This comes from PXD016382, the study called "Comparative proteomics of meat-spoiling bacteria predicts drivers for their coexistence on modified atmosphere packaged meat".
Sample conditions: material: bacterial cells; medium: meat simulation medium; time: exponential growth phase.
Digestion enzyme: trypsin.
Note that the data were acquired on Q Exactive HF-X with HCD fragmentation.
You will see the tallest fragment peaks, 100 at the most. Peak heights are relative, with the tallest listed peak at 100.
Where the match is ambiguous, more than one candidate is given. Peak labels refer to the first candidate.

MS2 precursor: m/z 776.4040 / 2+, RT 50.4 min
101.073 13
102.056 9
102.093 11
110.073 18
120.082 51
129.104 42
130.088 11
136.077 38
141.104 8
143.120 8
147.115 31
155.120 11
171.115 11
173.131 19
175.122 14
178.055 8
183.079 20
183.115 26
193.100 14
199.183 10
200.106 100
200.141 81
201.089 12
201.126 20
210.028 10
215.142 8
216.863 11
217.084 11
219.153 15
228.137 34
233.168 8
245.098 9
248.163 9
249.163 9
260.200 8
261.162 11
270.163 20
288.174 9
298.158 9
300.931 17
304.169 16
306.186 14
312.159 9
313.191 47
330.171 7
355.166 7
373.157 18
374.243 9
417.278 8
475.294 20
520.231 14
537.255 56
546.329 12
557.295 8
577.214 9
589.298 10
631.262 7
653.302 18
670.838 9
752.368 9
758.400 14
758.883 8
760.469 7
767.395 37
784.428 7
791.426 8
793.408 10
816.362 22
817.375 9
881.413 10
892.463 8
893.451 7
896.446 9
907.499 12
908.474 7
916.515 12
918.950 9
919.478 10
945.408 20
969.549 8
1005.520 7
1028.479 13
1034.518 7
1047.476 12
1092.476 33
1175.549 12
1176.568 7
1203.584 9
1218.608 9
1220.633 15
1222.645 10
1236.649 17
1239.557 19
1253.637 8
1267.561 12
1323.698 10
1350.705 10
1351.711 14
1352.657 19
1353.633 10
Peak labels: 260.20 y2, 374.24 y4, 475.29 y5, 546.33 y6, 760.47 y8, 907.50 y9, 1222.65 y12, 1351.71 y13, 201.13 b2, 330.17 b3, 183.12 b2-H2O, 312.16 b3-H2O, 173.13 a2, 767.40 parent-H2O^2, 102.06 immonium E
Shortlist: {"VTESDIM(+15.99)TLATGGKI": "strong"}
Modifications: oxidation on M7
Precursor error: +4.7 ppm
Explained intensity: 14%
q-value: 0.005
Residues whose order the peaks leave open: V1-T2, S4-I6, T8-L9, K14-I15